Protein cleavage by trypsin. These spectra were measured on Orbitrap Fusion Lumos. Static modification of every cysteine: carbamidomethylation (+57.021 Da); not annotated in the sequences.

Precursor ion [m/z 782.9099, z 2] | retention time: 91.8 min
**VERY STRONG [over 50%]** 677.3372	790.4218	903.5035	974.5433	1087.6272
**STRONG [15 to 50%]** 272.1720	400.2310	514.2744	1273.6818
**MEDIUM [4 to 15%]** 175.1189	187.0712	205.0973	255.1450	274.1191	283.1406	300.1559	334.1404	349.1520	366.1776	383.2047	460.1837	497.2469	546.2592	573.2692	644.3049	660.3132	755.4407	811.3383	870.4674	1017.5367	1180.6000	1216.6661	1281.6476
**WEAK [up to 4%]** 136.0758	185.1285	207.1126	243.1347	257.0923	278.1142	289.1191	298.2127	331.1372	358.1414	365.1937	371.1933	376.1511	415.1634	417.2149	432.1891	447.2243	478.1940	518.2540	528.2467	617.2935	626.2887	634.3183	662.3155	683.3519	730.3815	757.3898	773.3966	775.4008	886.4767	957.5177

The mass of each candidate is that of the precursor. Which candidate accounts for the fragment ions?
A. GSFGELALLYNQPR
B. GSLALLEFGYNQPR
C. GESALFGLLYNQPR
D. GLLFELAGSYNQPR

GSFGELALLYNQPR, option A. Matched b and y ions by option: 15 for A, 5 for B, 10 for C and 6 for D.

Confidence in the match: 0.99
What each peak is:
136.0758 Y immonium
175.1189 y1
185.1285 internal LA
187.0712 internal GE
205.0973 internal FG
243.1347 internal EL
255.1450 y2-NH3
272.1720 y2
274.1191 b3-H2O
278.1142 internal YN
298.2127 internal LAL
300.1559 internal GEL
331.1372 b4-H2O
334.1404 internal FGE
349.1520 b4
371.1933 internal GELA
383.2047 y3-NH3
400.2310 y3
447.2243 internal FGEL
460.1837 b5-H2O
478.1940 b5
497.2469 y4-NH3
514.2744 y4
573.2692 b6-H2O
634.3183 a7
644.3049 b7-H2O
660.3132 y5-NH3
662.3155 b7
677.3372 y5
757.3898 b8-H2O
773.3966 y6-NH3
775.4008 b8
790.4218 y6
870.4674 b9-H2O
886.4767 y7-NH3
903.5035 y7
957.5177 y8-NH3
974.5433 y8
1087.6272 y9
1216.6661 y10
1273.6818 y11